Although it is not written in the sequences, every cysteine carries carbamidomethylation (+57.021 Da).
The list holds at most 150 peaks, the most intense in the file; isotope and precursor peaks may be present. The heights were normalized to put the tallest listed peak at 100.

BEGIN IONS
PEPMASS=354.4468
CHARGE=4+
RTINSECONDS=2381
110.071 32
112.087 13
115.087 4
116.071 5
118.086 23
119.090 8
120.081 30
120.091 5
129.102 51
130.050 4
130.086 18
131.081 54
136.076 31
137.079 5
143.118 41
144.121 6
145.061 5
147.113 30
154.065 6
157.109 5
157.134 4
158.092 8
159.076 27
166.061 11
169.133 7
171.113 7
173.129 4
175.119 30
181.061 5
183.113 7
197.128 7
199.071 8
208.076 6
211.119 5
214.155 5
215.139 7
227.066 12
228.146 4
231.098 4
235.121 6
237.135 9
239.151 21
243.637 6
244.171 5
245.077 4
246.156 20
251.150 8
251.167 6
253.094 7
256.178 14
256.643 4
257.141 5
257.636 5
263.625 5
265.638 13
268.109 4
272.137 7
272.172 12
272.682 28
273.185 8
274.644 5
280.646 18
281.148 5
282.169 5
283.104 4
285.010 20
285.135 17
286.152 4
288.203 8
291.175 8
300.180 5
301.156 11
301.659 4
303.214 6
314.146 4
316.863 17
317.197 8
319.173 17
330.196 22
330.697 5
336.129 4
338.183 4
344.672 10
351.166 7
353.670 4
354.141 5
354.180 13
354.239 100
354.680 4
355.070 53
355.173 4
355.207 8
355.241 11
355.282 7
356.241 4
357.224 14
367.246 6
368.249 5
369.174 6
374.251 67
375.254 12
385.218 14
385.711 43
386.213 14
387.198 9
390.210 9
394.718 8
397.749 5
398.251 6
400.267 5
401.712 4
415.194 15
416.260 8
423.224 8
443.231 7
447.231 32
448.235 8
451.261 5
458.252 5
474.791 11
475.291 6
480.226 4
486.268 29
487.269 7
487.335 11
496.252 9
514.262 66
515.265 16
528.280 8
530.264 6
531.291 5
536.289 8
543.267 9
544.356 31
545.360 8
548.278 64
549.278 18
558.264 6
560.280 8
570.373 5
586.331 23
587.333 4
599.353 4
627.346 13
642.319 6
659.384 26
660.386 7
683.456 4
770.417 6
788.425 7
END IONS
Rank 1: VREELEDGIARK
Certainty: 99%
Other candidates: none
Elemental formula: C59H103N19O21; Share of listed intensity explained: 37%; Cleavages seen: 10 of 11; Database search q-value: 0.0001; Protein: ATP phosphoribosyltransferase regulatory subunit (hisZ, A0A857DJK5); Organism: Dehalobacter restrictus; Observed mass: 1413.758 Da; Order not fixed by the main ion series: V1-R2
Fragment ions: 147.11 y1, 303.21 y2, 374.25 y3, 487.34 y4, 244.17 y4(2+), 544.36 y5, 272.68 y5(2+), 659.38 y6, 330.20 y6(2+), 788.43 y7, 394.72 y7(2+), 451.26 y8(2+), 256.18 b2, 385.22 b3, 514.26 b4, 257.64 b4(2+), 627.35 b5, 129.10 y1-H2O, 130.09 y1-NH3, 356.24 y3-H2O, 770.42 y7-H2O, 385.71 y7-H2O(2+), 239.15 b2-NH3, 120.08 b2-NH3(2+), 496.25 b4-H2O, 357.22 a3, 486.27 a4, 599.35 a5, 398.25 int GIAR, 415.19 int REE, 528.28 int REEL, 112.09 imm. R-NH3, 273.19 y5(2+) isotope, 330.70 y6(2+) isotope, 375.25 y3 isotope, 386.21 y7-H2O(2+) isotope, 487.27 a4 isotope, 515.27 b4 isotope, 545.36 y5 isotope, 660.39 y6 isotope

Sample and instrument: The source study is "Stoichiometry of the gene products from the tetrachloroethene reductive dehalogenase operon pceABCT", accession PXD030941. The sample derives from Dehalobacter restrictus. Cell-free extracts and soluble and membrane fractions from cultures grown on H2 with tetrachloroethene were analysed by discovery shotgun proteomics. These runs guided peptide selection for a targeted, heavy-peptide quantification. The sample was digested using trypsin. Fragmentation: HCD; instrument: Orbitrap Exploris 480.